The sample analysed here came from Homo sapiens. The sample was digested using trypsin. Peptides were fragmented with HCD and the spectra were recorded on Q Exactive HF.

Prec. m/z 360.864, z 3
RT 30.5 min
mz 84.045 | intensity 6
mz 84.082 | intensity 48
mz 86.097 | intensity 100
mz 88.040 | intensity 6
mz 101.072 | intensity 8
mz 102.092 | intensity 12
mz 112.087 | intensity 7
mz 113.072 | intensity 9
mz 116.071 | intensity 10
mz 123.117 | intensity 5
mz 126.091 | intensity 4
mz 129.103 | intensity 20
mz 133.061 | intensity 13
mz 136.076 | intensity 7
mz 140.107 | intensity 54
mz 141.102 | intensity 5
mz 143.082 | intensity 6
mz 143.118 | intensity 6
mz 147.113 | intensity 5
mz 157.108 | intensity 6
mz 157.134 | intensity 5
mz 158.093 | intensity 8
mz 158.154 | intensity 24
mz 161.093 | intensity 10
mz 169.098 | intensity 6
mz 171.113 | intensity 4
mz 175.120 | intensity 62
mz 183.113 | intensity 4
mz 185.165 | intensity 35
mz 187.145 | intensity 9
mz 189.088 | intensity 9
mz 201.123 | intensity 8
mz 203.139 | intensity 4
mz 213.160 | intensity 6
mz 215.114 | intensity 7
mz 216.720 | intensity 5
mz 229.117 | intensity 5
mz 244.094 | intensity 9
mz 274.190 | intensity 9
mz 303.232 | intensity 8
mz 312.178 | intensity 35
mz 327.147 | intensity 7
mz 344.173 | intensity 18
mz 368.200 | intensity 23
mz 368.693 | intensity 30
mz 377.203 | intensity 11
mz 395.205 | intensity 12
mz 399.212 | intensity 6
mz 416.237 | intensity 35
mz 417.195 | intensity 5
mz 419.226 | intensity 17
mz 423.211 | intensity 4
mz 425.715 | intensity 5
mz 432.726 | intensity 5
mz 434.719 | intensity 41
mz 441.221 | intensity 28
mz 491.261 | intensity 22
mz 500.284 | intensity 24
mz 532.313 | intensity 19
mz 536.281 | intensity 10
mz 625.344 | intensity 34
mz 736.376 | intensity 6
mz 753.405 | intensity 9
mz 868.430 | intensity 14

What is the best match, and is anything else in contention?
* VLDQK[Propionyl]EHR | probable

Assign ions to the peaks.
[(84.045, "imm. E-H2O"), (86.097, "imm. L/I"), (88.040, "imm. D"), (101.072, "imm. Q"), (112.087, "imm. R-NH3"), (157.108, "y1-H2O"), (158.093, "y1-NH3"), (175.120, "y1"), (185.165, "a2"), (201.123, "int. LD-CO"), (213.160, "b2"), (229.117, "int. LD"), (244.094, "int. DQ"), (312.178, "y2"), (368.200, "y5-H2O^2+"), (368.693, "y5-NH3^2+"), (377.203, "y5^2+"), (423.211, "y3-H2O"), (425.715, "y6-H2O^2+"), (434.719, "y6^2+"), (441.221, "y3"), (491.261, "y7^2+"), (625.344, "y4"), (736.376, "y5-NH3"), (753.405, "y5"), (868.430, "y6")]

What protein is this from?
Heterogeneous nuclear ribonucleoprotein A/B (HNRNPAB, Q99729), residues 126 to 133.

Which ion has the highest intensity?
Assignment for m/z 86.097: imm. L/I, i.e. the immonium ion of leucine or isoleucine.